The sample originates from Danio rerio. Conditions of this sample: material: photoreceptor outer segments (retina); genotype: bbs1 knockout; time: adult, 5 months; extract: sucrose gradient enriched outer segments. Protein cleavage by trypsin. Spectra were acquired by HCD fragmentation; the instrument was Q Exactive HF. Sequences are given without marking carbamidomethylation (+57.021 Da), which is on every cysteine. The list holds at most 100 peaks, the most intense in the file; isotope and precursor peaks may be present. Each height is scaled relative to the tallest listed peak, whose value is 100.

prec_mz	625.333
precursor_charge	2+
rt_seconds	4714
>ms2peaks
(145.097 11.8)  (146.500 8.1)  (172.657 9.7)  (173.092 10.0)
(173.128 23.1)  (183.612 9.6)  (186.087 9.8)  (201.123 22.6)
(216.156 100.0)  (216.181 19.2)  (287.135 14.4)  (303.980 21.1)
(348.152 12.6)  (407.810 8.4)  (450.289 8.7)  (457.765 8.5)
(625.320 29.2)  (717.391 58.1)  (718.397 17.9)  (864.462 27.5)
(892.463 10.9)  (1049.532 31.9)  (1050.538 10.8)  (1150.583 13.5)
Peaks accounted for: y6 717.391; y7 864.462; y9 1049.532; y10 1150.583; b2 201.123; a2 173.128; int. GQ 186.087; int. TGQ 287.135; y6 iso1 718.397; y9 iso1 1050.538
Interpretation: VTGQFPWSSLK 90%
Modifications: none
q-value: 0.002
From protein: Sorting and assembly machinery component 50 homolog B (samm50b, Q5U3I0)
Protein positions: 195-205
Taxon: Danio rerio
Stretches of unproven order: G3-Q4, P6-K11